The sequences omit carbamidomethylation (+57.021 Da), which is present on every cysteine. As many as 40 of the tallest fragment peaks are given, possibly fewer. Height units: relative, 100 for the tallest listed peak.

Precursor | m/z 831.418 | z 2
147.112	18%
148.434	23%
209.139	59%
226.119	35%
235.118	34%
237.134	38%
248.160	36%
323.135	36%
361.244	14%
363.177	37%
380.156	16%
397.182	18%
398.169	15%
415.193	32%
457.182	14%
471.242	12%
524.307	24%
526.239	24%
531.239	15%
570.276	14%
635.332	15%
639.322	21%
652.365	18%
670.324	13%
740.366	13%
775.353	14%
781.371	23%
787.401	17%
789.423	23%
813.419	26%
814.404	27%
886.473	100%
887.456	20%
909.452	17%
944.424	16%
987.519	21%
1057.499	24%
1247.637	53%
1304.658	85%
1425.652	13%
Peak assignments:
y1+	147.112
y2+	248.160
y3+	361.244
y4+	524.307
y5+	652.365
y6+	789.423
y7+	886.473
y8+	987.519
y10+	1247.637
y11+	1304.658
b4+	415.193
y5-NH3+	635.332
b4-H2O+	397.182
b4-NH3+	398.169
PH internal	235.118
PHQ internal	363.177
PHQY internal	526.239
PHQYL internal	639.322
PHQYLT internal	740.366
Peptide: DNKGPYTPHQYLTK
Probability correct: 99%
Alternatives: nothing close
Elemental formula: C75H112N20O23; Calculated mass: 1660.8209 Da; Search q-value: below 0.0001; Measured neutral mass: 1660.821 Da; Order not shown by the fragments: D1-K3, P5-Y6

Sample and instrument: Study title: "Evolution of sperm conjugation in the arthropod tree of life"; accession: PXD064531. Sample details: organism: Cuerna striata; material: spermatostyles (pooled from several males); extract: SDS-PAGE gel slice, in-gel tryptic digest; fraction: gel slice 2. The digesting enzyme was trypsin. The spectra were recorded on Orbitrap Fusion Lumos.